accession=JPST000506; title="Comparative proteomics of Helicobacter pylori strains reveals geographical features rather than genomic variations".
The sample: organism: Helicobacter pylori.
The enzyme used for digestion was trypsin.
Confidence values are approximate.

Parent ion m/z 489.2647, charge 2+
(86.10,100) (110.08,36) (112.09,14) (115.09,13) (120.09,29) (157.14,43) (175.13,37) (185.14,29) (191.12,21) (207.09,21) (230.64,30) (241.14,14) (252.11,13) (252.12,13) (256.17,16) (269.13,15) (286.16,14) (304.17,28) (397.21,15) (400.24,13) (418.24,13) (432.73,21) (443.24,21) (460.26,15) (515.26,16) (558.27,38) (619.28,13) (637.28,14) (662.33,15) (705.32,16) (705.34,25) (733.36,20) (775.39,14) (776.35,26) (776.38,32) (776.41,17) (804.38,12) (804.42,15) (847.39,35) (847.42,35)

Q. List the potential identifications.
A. LAAFDRER (99%)

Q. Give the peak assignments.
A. 256.17 b3, 286.16 y2-H2O, 304.17 y2, 397.21 y6(2+), 432.73 y7(2+), 443.24 y3-NH3, 460.26 y3, 558.27 y4-NH3, 705.34 y5-NH3, 775.39 y6-H2O, 776.38 y6-NH3, 847.42 y7-NH3

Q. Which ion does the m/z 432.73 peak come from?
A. Identity of m/z 432.73: y7(2+) - the last 7 residues (AAFDRER), charge 2+.

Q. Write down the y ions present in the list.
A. y2, y3, y6 and y7.

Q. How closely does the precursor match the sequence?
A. We calculate m/z 489.2618, so the error is +5.9 ppm.